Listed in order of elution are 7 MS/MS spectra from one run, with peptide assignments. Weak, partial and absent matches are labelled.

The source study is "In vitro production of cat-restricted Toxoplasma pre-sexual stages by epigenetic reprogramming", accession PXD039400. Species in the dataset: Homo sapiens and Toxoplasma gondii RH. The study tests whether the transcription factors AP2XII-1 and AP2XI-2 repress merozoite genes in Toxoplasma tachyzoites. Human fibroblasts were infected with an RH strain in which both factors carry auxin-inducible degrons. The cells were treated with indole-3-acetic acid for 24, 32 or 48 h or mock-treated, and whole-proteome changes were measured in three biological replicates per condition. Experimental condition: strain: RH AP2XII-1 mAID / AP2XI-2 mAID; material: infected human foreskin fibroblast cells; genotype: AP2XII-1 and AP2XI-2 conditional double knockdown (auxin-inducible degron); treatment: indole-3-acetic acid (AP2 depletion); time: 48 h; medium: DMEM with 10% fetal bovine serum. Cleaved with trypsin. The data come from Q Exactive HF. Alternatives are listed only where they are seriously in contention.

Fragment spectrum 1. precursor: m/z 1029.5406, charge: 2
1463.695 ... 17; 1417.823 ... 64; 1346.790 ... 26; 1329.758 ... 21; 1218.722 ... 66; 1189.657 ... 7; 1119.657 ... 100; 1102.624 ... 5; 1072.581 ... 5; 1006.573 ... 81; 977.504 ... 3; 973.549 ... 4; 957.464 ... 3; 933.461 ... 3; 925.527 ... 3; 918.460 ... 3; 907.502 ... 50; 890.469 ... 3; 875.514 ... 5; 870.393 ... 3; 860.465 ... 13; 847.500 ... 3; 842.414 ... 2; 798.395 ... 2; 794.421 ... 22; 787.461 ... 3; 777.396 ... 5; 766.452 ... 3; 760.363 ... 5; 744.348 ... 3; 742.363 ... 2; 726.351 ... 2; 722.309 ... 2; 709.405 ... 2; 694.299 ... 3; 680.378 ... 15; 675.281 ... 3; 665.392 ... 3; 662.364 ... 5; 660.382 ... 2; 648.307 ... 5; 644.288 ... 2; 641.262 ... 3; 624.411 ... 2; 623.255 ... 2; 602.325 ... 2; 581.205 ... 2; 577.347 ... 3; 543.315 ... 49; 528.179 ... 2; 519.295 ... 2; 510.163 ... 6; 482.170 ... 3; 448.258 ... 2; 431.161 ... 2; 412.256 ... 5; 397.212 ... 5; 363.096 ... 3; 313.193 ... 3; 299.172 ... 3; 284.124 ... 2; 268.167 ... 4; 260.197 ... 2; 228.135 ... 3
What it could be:
1. GC[+47.9847]ATFLAQVIVLNHPGEIK - 85%
Modifications: trioxidation on C2; Chemical formula: C91H148N24O28S; Monoisotopic mass: 2057.0616 Da; Cleavages seen: 12 of 18; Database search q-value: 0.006; Order not fixed by the main ion series: G1-C2, A3-F5, P15-E17, I18-K19
Marked peaks:
1463.695 ... 17 [?]; 1417.823 ... 64 [y13]; 1346.790 ... 26 [y12]; 1329.758 ... 21 [y12-NH3]; 1218.722 ... 66 [y11]; 1189.657 ... 7 [?]; 1119.657 ... 100 [y10]; 1102.624 ... 5 [y10-NH3]; 1072.581 ... 5 [?]; 1006.573 ... 81 [y9]; 977.504 ... 3 [?]; 973.549 ... 4 [?]; 957.464 ... 3 [?]; 933.461 ... 3 [?]; 925.527 ... 3 [y17²⁺]; 918.460 ... 3 [?]; 907.502 ... 50 [y8]; 890.469 ... 3 [y8-NH3]; 875.514 ... 5 [?]; 870.393 ... 3 [?]; 860.465 ... 13 [?]; 847.500 ... 3 [?]; 842.414 ... 2 [?]; 798.395 ... 2 [b15-NH3²⁺]; 794.421 ... 22 [y7]; 787.461 ... 3 [?]; 777.396 ... 5 [y7-NH3]; 766.452 ... 3 [?]; 760.363 ... 5 [?]; 744.348 ... 3 [?]; 742.363 ... 2 [?]; 726.351 ... 2 [?]; 722.309 ... 2 [?]; 709.405 ... 2 [?]; 694.299 ... 3 [?]; 680.378 ... 15 [y6]; 675.281 ... 3 [?]; 665.392 ... 3 [?]; 662.364 ... 5 [y6-H2O]; 660.382 ... 2 [?]; 648.307 ... 5 [?]; 644.288 ... 2 [?]; 641.262 ... 3 [b6]; 624.411 ... 2 [?]; 623.255 ... 2 [b6-H2O]; 602.325 ... 2 [?]; 581.205 ... 2 [?]; 577.347 ... 3 [?]; 543.315 ... 49 [y5]; 528.179 ... 2 [b5]; 519.295 ... 2 [?]; 510.163 ... 6 [b5-H2O]; 482.170 ... 3 [?]; 448.258 ... 2 [?]; 431.161 ... 2 [?]; 412.256 ... 5 [internal LAQV]; 397.212 ... 5 [internal PGEI]; 363.096 ... 3 [b4-H2O]; 313.193 ... 3 [?]; 299.172 ... 3 [internal AQV]; 284.124 ... 2 [internal PGE]; 268.167 ... 4 [?]; 260.197 ... 2 [y2]; 228.135 ... 3 [internal QV]

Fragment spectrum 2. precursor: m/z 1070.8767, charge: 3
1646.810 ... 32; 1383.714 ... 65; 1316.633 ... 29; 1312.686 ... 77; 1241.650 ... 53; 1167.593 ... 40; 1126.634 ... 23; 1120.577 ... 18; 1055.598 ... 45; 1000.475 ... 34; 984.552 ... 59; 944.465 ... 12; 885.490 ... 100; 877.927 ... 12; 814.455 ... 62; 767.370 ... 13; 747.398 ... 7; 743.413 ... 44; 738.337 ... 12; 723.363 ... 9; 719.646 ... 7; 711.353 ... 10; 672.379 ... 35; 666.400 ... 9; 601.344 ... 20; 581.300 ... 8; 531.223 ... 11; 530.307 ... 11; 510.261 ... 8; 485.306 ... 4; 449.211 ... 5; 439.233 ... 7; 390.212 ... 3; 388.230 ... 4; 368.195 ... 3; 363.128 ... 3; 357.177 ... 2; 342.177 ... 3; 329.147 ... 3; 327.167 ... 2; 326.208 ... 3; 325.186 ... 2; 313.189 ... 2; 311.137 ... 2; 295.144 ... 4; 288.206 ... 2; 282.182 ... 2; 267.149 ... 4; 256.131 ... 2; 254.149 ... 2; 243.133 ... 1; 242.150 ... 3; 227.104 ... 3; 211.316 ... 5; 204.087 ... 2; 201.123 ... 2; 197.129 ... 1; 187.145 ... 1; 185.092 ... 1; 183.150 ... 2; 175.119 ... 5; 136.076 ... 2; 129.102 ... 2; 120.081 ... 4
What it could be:
1. ASM[+15.9949]GPAPSTALGSTAPVGNAAAADAAVAAAAAAAAAAR at M+2 - 90%
Modifications: oxidation on M3; Chemical formula: C133H222N42O48S; Monoisotopic mass: 3207.5942 Da; Cleavages seen: 18 of 37; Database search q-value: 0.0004; Order not fixed by the main ion series: A1-G4, P5-A6, P7-L11, G12-A15, P16-A21
Marked peaks:
1646.810 ... 32 [?]; 1383.714 ... 65 [y17]; 1316.633 ... 29 [b15]; 1312.686 ... 77 [y16]; 1241.650 ... 53 [y15]; 1167.593 ... 40 [?]; 1126.634 ... 23 [y14]; 1120.577 ... 18 [?]; 1055.598 ... 45 [y13]; 1000.475 ... 34 [b11]; 984.552 ... 59 [y12]; 944.465 ... 12 [?]; 885.490 ... 100 [y11]; 877.927 ... 12 [?]; 814.455 ... 62 [y10]; 767.370 ... 13 [?]; 747.398 ... 7 [?]; 743.413 ... 44 [y9]; 738.337 ... 12 [?]; 723.363 ... 9 [?]; 719.646 ... 7 [?]; 711.353 ... 10 [?]; 672.379 ... 35 [y8]; 666.400 ... 9 [?]; 601.344 ... 20 [y7]; 581.300 ... 8 [?]; 531.223 ... 11 [b6]; 530.307 ... 11 [y6]; 510.261 ... 8 [?]; 485.306 ... 4 [?]; 449.211 ... 5 [?]; 439.233 ... 7 [internal PVGNA]; 390.212 ... 3 [?]; 388.230 ... 4 [y4]; 368.195 ... 3 [internal PVGN]; 363.128 ... 3 [b4]; 357.177 ... 2 [internal APST]; 342.177 ... 3 [internal VGNA]; 329.147 ... 3 [internal AAAD]; 327.167 ... 2 [?]; 326.208 ... 3 [?]; 325.186 ... 2 [internal APVG]; 313.189 ... 2 [internal AAVA]; 311.137 ... 2 [?]; 295.144 ... 4 [?]; 288.206 ... 2 [?]; 282.182 ... 2 [?]; 267.149 ... 4 [?]; 256.131 ... 2 [internal APS]; 254.149 ... 2 [internal PVG]; 243.133 ... 1 [?]; 242.150 ... 3 [internal ALG]; 227.104 ... 3 [?]; 211.316 ... 5 [?]; 204.087 ... 2 [?]; 201.123 ... 2 [?]; 197.129 ... 1 [internal PV]; 187.145 ... 1 [?]; 185.092 ... 1 [internal PS]; 183.150 ... 2 [?]; 175.119 ... 5 [y1]; 136.076 ... 2 [?]; 129.102 ... 2 [?]; 120.081 ... 4 [?]

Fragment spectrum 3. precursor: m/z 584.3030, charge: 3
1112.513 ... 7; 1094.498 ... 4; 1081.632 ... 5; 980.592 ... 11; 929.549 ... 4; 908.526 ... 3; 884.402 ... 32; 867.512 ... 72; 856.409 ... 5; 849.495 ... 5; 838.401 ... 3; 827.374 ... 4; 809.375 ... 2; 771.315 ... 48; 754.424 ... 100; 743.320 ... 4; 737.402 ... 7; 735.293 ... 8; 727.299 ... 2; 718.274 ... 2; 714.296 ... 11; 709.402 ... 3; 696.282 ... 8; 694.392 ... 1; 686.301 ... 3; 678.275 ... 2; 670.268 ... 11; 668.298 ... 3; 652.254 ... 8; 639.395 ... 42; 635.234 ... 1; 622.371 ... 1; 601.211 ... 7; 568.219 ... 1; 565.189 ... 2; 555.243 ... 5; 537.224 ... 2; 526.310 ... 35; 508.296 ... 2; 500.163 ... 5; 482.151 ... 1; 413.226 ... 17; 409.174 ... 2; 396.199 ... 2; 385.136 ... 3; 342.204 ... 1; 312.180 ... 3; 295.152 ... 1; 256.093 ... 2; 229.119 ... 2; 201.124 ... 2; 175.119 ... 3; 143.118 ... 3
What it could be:
1. GLGT[-18.0106]DEDTIIDIITHR - 70%
2. GLGTD[-18.0106]EDTIIDIITHR - 10%
3. GLGTDE[-18.0106]DTIIDIITHR - 5%
These differ only in where the modification sits.
Marked peaks (first sequence):
1112.513 ... 7 [b11]; 1094.498 ... 4 [b11-H2O]; 1081.632 ... 5 [y9]; 980.592 ... 11 [y8]; 929.549 ... 4 [?]; 908.526 ... 3 [?]; 884.402 ... 32 [b9]; 867.512 ... 72 [y7]; 856.409 ... 5 [a9]; 849.495 ... 5 [y7-H2O]; 838.401 ... 3 [?]; 827.374 ... 4 [?]; 809.375 ... 2 [?]; 771.315 ... 48 [b8]; 754.424 ... 100 [y6]; 743.320 ... 4 [a8]; 737.402 ... 7 [y6-NH3]; 735.293 ... 8 [?]; 727.299 ... 2 [?]; 718.274 ... 2 [?]; 714.296 ... 11 [?]; 709.402 ... 3 [?]; 696.282 ... 8 [?]; 694.392 ... 1 [?]; 686.301 ... 3 [?]; 678.275 ... 2 [?]; 670.268 ... 11 [b7]; 668.298 ... 3 [?]; 652.254 ... 8 [b7-H2O]; 639.395 ... 42 [y5]; 635.234 ... 1 [?]; 622.371 ... 1 [y5-NH3]; 601.211 ... 7 [?]; 568.219 ... 1 [?]; 565.189 ... 2 [?]; 555.243 ... 5 [b6]; 537.224 ... 2 [?]; 526.310 ... 35 [y4]; 508.296 ... 2 [y4-H2O]; 500.163 ... 5 [?]; 482.151 ... 1 [?]; 413.226 ... 17 [y3]; 409.174 ... 2 [?]; 396.199 ... 2 [y3-NH3]; 385.136 ... 3 [internal GT[-18.0106]DE]; 342.204 ... 1 [internal IID]; 312.180 ... 3 [y2]; 295.152 ... 1 [y2-NH3]; 256.093 ... 2 [internal GT[-18.0106]D]; 229.119 ... 2 [internal ID]; 201.124 ... 2 [internal ID-CO]; 175.119 ... 3 [y1]; 143.118 ... 3 [a2]

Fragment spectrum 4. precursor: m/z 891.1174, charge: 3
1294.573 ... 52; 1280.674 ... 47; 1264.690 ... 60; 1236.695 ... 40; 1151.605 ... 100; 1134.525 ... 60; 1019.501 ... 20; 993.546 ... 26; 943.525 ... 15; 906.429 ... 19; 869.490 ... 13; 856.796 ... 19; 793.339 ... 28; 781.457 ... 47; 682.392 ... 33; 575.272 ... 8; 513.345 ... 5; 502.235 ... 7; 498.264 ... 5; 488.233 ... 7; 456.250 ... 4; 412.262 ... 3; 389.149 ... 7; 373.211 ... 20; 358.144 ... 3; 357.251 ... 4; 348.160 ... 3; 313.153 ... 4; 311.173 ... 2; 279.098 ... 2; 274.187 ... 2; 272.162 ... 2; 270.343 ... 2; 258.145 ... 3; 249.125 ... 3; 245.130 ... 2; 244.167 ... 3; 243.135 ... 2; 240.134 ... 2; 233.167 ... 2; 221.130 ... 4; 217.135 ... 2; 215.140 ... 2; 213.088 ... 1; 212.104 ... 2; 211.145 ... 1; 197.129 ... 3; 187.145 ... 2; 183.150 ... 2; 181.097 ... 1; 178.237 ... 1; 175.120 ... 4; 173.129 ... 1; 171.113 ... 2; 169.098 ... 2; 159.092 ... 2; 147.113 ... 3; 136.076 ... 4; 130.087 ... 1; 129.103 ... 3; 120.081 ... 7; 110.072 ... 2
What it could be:
1. IVRPTDVPDTGLLC[+57.0215]DLLW[+31.9898]SDPEK - 90%
Modifications: carbamidomethylation on C14 and dioxidation on W18; Chemical formula: C117H187N29O40S; Monoisotopic mass: 2670.3211 Da; Cleavages seen: 14 of 22; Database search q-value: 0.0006; Order not fixed by the main ion series: I1-D6, P8-D9, T10-G11, P21-E22
Marked peaks:
1294.573 ... 52 [y10]; 1280.674 ... 47 [?]; 1264.690 ... 60 [b12]; 1236.695 ... 40 [a12]; 1151.605 ... 100 [b11]; 1134.525 ... 60 [y9]; 1019.501 ... 20 [y8]; 993.546 ... 26 [b9]; 943.525 ... 15 [?]; 906.429 ... 19 [y7]; 869.490 ... 13 [?]; 856.796 ... 19 [?]; 793.339 ... 28 [y6]; 781.457 ... 47 [b7]; 682.392 ... 33 [b6]; 575.272 ... 8 [y5]; 513.345 ... 5 [?]; 502.235 ... 7 [internal LLC[+57.0215]D]; 498.264 ... 5 [?]; 488.233 ... 7 [y4]; 456.250 ... 4 [?]; 412.262 ... 3 [?]; 389.149 ... 7 [internal LC[+57.0215]D]; 373.211 ... 20 [y3]; 358.144 ... 3 [?]; 357.251 ... 4 [?]; 348.160 ... 3 [?]; 313.153 ... 4 [?]; 311.173 ... 2 [?]; 279.098 ... 2 [?]; 274.187 ... 2 [?]; 272.162 ... 2 [internal TGL]; 270.343 ... 2 [?]; 258.145 ... 3 [y2-H2O]; 249.125 ... 3 [?]; 245.130 ... 2 [?]; 244.167 ... 3 [?]; 243.135 ... 2 [?]; 240.134 ... 2 [?]; 233.167 ... 2 [?]; 221.130 ... 4 [?]; 217.135 ... 2 [?]; 215.140 ... 2 [?]; 213.088 ... 1 [internal PD]; 212.104 ... 2 [?]; 211.145 ... 1 [?]; 197.129 ... 3 [internal VP]; 187.145 ... 2 [?]; 183.150 ... 2 [?]; 181.097 ... 1 [?]; 178.237 ... 1 [?]; 175.120 ... 4 [?]; 173.129 ... 1 [?]; 171.113 ... 2 [internal GL]; 169.098 ... 2 [?]; 159.092 ... 2 [imm. W]; 147.113 ... 3 [y1]; 136.076 ... 4 [?]; 130.087 ... 1 [y1-NH3]; 129.103 ... 3 [y1-H2O]; 120.081 ... 7 [?]; 110.072 ... 2 [?]

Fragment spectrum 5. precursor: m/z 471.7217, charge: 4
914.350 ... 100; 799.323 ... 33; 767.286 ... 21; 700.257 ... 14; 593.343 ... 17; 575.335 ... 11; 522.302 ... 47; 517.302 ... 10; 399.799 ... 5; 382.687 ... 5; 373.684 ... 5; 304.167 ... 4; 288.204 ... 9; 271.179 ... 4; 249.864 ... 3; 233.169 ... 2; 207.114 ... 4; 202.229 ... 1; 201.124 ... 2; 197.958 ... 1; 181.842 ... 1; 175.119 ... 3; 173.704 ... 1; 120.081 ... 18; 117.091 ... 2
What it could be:
1. FGVEQDVDMVFASFIR + an aluminium ion in place of three protons (+23.958 Da) (site open) - 90%
Marked peaks:
914.350 ... 100 [b8]; 799.323 ... 33 [b7]; 767.286 ... 21 [?]; 700.257 ... 14 [b6]; 593.343 ... 17 [y5]; 575.335 ... 11 [y5-H2O]; 522.302 ... 47 [y4]; 517.302 ... 10 [?]; 399.799 ... 5 [?]; 382.687 ... 5 [?]; 373.684 ... 5 [?]; 304.167 ... 4 [b3]; 288.204 ... 9 [y2]; 271.179 ... 4 [y2-NH3]; 249.864 ... 3 [?]; 233.169 ... 2 [?]; 207.114 ... 4 [?]; 202.229 ... 1 [?]; 201.124 ... 2 [?]; 197.958 ... 1 [?]; 181.842 ... 1 [?]; 175.119 ... 3 [y1]; 173.704 ... 1 [?]; 120.081 ... 18 [imm. F]; 117.091 ... 2 [?]

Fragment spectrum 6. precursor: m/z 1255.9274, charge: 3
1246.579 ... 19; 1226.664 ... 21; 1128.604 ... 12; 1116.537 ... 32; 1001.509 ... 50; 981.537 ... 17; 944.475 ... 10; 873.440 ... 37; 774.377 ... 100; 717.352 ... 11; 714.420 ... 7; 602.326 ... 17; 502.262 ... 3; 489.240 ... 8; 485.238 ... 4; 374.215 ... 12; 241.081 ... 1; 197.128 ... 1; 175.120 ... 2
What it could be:
1. QLPYLVANVVELFDSEDAEEEEEDGAVGDIDAQR at M+1 - 85%
Modifications: none; Chemical formula: C161H246N40O64; Monoisotopic mass: 3763.7225 Da; Cleavages seen: 13 of 33; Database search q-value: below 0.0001; Order not fixed by the main ion series: Q1-Y4, L5-V6, A7-E11, L12-E23, A32-Q33
Marked peaks:
1246.579 ... 19 [?]; 1226.664 ... 21 [b11]; 1128.604 ... 12 [?]; 1116.537 ... 32 [y11]; 1001.509 ... 50 [y10]; 981.537 ... 17 [b9-NH3]; 944.475 ... 10 [y9]; 873.440 ... 37 [y8]; 774.377 ... 100 [y7]; 717.352 ... 11 [y6]; 714.420 ... 7 [b6]; 602.326 ... 17 [y5]; 502.262 ... 3 [b4]; 489.240 ... 8 [y4]; 485.238 ... 4 [b4-NH3]; 374.215 ... 12 [y3]; 241.081 ... 1 [?]; 197.128 ... 1 [?]; 175.120 ... 2 [y1]

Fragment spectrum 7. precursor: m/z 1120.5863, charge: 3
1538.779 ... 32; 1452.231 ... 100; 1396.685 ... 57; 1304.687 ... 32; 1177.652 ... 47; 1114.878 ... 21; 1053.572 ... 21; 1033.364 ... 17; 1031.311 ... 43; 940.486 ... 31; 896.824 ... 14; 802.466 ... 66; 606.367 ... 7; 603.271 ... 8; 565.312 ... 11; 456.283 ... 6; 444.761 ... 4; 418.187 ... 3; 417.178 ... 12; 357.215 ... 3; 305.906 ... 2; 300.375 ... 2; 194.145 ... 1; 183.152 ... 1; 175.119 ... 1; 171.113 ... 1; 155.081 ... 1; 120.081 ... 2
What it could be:
1. VALTALSVAEYFRDEQGQDVLLFIDNIYR at M+1 - 60%
Marked peaks:
1538.779 ... 32 [?]; 1452.231 ... 100 [y24²⁺]; 1396.685 ... 57 [?]; 1304.687 ... 32 [?]; 1177.652 ... 47 [?]; 1114.878 ... 21 [?]; 1053.572 ... 21 [y8]; 1033.364 ... 17 [?]; 1031.311 ... 43 [?]; 940.486 ... 31 [y7]; 896.824 ... 14 [?]; 802.466 ... 66 [?]; 606.367 ... 7 [?]; 603.271 ... 8 [?]; 565.312 ... 11 [y4]; 456.283 ... 6 [b5]; 444.761 ... 4 [?]; 418.187 ... 3 [?]; 417.178 ... 12 [?]; 357.215 ... 3 [internal ALTA]; 305.906 ... 2 [?]; 300.375 ... 2 [?]; 194.145 ... 1 [?]; 183.152 ... 1 [?]; 175.119 ... 1 [y1]; 171.113 ... 1 [b2]; 155.081 ... 1 [?]; 120.081 ... 2 [imm. F]